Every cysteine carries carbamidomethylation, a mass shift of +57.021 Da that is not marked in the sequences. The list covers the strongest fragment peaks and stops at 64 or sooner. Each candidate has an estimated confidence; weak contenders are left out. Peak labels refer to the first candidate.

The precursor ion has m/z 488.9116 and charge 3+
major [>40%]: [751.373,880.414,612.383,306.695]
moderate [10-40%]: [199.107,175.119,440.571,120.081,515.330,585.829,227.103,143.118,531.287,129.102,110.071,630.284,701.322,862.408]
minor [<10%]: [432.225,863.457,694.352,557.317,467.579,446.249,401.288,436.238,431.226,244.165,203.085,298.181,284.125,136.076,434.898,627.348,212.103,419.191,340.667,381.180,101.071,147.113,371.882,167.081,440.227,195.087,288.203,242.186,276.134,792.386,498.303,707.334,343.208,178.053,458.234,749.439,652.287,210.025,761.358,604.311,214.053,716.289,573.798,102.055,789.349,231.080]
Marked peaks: 110.071 is Imm-H; 175.119 is y1; 231.080 is b2-CH4SO; 288.203 is y2; 298.181 is y5-NH3²⁺; 306.695 is y5²⁺; 371.882 is y9³⁺; 401.288 is y3; 467.579 is parent-CH4SO³⁺; 498.303 is y4-NH3; 515.330 is y4; 557.317 is y9²⁺; 585.829 is y10²⁺; 612.383 is y5; 652.287 is b6-CH4SO; 716.289 is b6; 749.439 is y6; 789.349 is b7-CH4SO
Interpretation: M[+15.9949]M[+15.9949]GHLNHPNIIR
Conf.: almost certain
Modifications: oxidation on M1 and oxidation on M2 | Elemental formula: C61H101N21O17S2 | Calculated monoisotopic mass: 1463.7126 Da | Mass error: +0.3 ppm | Intensity explained: 29% | Cleavages seen: 8 of 11 | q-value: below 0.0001 | Taxon: Mus musculus | Order not fixed by the main ion series: H4-N6

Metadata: Organism of origin: Mus musculus. Digest: trypsin. Spectra were acquired by HCD fragmentation; the instrument was Orbitrap Eclipse.